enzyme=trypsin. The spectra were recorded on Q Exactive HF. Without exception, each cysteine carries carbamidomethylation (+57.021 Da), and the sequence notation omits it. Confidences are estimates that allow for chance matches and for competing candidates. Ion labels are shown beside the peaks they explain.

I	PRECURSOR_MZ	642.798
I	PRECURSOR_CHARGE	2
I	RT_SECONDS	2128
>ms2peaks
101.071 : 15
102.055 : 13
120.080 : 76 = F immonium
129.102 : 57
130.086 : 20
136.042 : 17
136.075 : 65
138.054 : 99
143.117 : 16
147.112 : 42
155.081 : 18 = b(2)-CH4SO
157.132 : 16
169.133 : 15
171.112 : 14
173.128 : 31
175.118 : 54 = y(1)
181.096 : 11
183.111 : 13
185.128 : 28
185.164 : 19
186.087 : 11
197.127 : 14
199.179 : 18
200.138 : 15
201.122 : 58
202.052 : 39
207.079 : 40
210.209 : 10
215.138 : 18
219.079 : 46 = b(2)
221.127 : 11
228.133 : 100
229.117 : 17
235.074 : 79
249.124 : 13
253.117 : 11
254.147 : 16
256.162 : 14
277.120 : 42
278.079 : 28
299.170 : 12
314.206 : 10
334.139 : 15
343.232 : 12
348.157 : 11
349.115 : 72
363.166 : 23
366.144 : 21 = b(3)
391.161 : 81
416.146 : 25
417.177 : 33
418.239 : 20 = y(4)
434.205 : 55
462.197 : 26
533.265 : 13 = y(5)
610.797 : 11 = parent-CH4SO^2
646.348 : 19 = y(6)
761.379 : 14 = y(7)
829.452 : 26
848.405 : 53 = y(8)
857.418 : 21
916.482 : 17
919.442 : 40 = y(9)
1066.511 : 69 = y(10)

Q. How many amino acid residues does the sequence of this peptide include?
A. Length: 12 residues.

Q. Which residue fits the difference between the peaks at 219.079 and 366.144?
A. The residue matching the gap of 147.065 is phenylalanine (F), residue mass 147.068.

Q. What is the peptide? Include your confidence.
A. AM(+15.99)FASDLDAATR
Posterior probability: 99%
Alternatives: none